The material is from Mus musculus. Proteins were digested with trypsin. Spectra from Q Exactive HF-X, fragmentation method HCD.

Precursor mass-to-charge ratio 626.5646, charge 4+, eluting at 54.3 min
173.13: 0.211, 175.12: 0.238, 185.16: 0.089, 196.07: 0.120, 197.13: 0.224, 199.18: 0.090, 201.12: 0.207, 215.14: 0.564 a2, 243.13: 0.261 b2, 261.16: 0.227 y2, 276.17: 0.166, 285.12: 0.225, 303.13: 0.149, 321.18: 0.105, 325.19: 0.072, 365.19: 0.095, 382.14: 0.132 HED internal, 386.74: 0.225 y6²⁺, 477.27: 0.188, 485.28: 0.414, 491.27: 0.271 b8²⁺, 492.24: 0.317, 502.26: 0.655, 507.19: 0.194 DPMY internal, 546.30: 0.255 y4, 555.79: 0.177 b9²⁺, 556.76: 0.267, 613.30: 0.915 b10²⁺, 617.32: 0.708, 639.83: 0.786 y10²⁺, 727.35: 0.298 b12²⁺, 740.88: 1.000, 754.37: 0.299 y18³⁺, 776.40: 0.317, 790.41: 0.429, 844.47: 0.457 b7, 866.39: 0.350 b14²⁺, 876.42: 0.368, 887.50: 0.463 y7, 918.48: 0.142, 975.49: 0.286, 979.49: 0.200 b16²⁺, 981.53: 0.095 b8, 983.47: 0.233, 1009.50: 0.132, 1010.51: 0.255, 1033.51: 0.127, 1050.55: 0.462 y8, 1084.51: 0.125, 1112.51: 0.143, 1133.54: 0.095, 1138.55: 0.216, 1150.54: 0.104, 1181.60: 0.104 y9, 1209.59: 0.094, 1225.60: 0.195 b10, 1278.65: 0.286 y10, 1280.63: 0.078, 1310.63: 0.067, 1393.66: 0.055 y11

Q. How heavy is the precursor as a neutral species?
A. Mass (neutral) 2502.229 Da, computed as (m/z − 1.00728) × 4.

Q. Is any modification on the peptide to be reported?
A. Modifications to report: none.

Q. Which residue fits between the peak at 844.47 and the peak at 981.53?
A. A residue mass of 137.06, that of histidine (H), matches the observed gap of 137.06.

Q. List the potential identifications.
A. {"LEQFRVAHEDPMYDIIRENK": "99%"}

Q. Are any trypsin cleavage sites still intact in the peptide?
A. The missed-cleavage count is 2, with no cut after R5 and R17.

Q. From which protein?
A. Retinitis pigmentosa 9 protein homolog (rp9, P97762), residues 122 to 141.